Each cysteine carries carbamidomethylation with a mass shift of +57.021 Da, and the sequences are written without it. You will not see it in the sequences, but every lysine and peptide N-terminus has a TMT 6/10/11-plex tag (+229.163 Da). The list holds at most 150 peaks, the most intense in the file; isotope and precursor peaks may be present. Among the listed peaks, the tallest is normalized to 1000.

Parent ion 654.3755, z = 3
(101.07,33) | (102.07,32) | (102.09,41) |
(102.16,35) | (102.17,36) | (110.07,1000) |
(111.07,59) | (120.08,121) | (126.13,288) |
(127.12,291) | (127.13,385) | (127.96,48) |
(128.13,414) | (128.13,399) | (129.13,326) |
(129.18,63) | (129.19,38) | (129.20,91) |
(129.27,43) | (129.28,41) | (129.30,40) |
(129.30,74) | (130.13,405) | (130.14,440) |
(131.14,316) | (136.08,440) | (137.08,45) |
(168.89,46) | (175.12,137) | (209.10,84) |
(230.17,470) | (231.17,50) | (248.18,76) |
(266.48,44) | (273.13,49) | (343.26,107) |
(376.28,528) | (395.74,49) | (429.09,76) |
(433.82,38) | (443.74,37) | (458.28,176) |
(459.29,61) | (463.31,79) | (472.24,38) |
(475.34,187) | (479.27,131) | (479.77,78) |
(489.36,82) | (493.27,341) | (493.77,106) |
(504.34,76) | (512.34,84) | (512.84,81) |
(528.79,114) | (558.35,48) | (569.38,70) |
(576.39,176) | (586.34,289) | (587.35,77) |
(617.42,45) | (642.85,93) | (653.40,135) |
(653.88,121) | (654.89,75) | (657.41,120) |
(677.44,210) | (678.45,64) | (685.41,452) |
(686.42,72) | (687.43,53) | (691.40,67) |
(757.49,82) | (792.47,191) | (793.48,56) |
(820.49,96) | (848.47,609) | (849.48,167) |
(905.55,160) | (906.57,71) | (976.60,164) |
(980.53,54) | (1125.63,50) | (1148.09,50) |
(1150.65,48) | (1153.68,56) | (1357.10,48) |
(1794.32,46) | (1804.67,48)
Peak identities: 376.28 y1 +K; 475.34 y2 +V; 576.39 y3 +T; 677.44 y4 +T; 792.47 y5 +D; 905.55 y6 +L; 343.26 b1 +I; 458.28 b2 +D; 586.34 b3 +Q; 685.41 b4 +V; 848.47 b5 +Y; 493.27 b6++ +H; 528.79 b7++ +A; 642.85 b9++ +LD; 558.35 a3; 657.41 a4; 209.10 internal HA; 101.07 Q immonium; 110.07 H immonium; 136.08 Y immonium; 230.17 cleaved tag; 126.13 tag reporter; 127.12 tag reporter; 127.13 tag reporter; 128.13 tag reporter; 128.13 tag reporter; 129.13 tag reporter; 130.13 tag reporter; 130.14 tag reporter; 131.14 tag reporter; 111.07 H immonium iso1; 137.08 Y immonium iso1; 231.17 cleaved tag iso1; 459.29 b2 iso1; 493.77 b6++ iso1; 587.35 b3 iso1; 678.45 y4 iso1; 686.42 b4 iso1; 849.48 b5 iso1
Possible identities:
#1 IDQVYHALDTTVK - 0.99
Modifications: only the fixed ones; Elemental formula: C83[13C]8H147N19[15N]2O26; Theoretical neutral mass: 1960.1035 Da; Matched intensity: 75%; Bonds covered: 12 of 12; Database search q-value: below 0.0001; Protein match: Leucyl-cystinyl aminopeptidase (Lnpep, P97629); Protein positions: 387-399; Taxon: Rattus norvegicus; Precursor neutral mass: 1960.105 Da; Order taken from the database: none

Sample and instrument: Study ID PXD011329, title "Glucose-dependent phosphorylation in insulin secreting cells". The material is from Rattus norvegicus. Experimental condition: strain: INS-1E; material: cell lysate; medium: Krebs-Ringer bicarbonate HEPES buffer; multiplexed conditions: high glucose 16.7 mM and low glucose 2.5 mM at 5, 30 and 60 min. Protease: trypsin. For these measurements the instrument was LTQ Orbitrap Elite.